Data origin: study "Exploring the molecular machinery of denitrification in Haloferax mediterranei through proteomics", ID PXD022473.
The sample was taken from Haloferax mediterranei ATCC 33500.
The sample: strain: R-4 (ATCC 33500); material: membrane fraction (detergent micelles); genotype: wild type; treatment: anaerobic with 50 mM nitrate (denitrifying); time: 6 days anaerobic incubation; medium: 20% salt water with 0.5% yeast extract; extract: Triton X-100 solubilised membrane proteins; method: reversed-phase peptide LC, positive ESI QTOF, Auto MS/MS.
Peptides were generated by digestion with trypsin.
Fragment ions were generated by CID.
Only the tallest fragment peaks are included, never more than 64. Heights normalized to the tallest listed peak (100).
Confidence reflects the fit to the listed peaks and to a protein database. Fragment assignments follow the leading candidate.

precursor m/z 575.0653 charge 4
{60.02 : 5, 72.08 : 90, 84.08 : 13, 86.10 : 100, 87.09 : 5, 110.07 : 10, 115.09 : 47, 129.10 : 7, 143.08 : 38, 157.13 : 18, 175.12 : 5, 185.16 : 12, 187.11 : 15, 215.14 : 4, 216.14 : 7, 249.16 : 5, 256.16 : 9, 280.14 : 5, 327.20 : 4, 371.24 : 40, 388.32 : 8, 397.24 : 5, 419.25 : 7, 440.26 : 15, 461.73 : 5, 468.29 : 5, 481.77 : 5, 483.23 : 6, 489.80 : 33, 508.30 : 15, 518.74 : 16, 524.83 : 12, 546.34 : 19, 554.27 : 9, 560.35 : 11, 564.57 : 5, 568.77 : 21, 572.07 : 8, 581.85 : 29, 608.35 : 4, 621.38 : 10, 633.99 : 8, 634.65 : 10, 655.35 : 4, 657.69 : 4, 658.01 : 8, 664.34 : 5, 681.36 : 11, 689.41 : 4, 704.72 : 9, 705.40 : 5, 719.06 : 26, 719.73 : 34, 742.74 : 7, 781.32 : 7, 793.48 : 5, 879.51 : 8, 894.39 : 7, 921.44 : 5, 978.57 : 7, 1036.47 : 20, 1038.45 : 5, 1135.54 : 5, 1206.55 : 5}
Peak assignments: 72.08 imm V, 86.10 imm L/I, 110.07 imm H, 115.09 a2, 143.08 b2, 175.12 y1, 187.11 internal-VS, 256.16 b3, 280.14 internal-AAH, 327.20 b4, 371.24 y3, 440.26 y7²⁺, 489.80 y8²⁺, 508.30 y4, 518.74 b11²⁺, 546.34 y9²⁺, 581.85 y10²⁺, 621.38 y5, 657.69 y18³⁺, 664.34 b7, 681.36 y19³⁺, 719.06 y20³⁺, 742.74 y21³⁺, 879.51 y7, 921.44 b10, 978.57 y8, 1036.47 b11, 1135.54 b12, 1206.55 b13
Suggested sequence: AAIAAHEEGADVAIVSK[+43.0058]LHPVR
Match probability: 0.90
Chemical formula: C100H165N31O31 | Monoisotopic mass: 2296.2288 Da | Error: +1.4 ppm | Backbone bonds with an ion: 15 of 21 | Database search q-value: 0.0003 | Protein match: succinate dehydrogenase (sdhA, I3R8D5)